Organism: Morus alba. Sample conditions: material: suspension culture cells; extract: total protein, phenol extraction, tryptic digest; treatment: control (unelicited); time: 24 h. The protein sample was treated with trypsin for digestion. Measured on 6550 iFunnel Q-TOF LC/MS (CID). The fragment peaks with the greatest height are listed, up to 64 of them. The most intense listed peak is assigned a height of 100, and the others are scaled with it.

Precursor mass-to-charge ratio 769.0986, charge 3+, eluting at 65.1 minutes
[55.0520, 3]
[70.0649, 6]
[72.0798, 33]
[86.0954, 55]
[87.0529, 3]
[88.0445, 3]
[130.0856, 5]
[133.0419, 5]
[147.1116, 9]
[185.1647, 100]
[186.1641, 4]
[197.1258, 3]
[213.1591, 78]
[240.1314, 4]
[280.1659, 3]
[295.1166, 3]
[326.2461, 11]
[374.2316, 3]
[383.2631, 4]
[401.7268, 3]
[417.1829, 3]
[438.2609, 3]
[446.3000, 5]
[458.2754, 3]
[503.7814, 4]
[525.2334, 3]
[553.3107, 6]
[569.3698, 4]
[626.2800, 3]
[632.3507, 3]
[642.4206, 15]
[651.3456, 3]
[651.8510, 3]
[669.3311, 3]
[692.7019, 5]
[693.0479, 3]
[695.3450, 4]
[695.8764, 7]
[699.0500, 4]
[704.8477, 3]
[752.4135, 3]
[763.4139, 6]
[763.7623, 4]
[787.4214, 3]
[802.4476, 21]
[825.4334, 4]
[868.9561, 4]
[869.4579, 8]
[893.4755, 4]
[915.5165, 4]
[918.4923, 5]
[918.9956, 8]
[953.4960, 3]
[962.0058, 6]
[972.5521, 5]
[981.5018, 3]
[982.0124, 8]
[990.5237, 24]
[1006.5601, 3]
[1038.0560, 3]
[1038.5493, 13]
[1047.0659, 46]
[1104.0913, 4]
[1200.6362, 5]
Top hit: VILGSVSNHVVNNGLC(cam)PVTVVK, confident
Explained intensity: 86%
Cleavages seen: 14 of 21
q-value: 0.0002
Order taken from the database: V1-I2, N8-V10, P17-V18, T19-V21
Ion assignments: 185.16 is a2, 213.16 is b2, 86.10 is imm(L/I), 1047.07 is y20^2+, 72.08 is imm(V), 990.52 is y19^2+, 802.45 is y7, 642.42 is y6, 1038.55 is y20-17^2+, 326.25 is b3, 147.11 is y1, 982.01 is y19-17^2+, 919.00 is y17^2+ 13C, 869.46 is y16^2+ 13C, 695.88 is b14^2+, 962.01 is y18^2+, 70.06 is imm(P), 763.41 is prec-17^3+, 446.30 is y4, 918.49 is y17^2+, 1200.64 is y11, 972.55 is y9, 130.09 is y1-17, 133.04 is imm(C(cam)), 868.96 is y16^2+, 915.52 is y8, 503.78 is b10^2+, 825.43 is y15^2+, 383.26 is b4, 569.37 is b6, 401.73 is y7^2+, 1038.06 is y20-18^2+, 953.50 is y18-17^2+, 752.41 is b15^2+, 981.50 is y19-18^2+, 197.13 is int. PV, 458.28 is y8^2+, 1006.56 is b10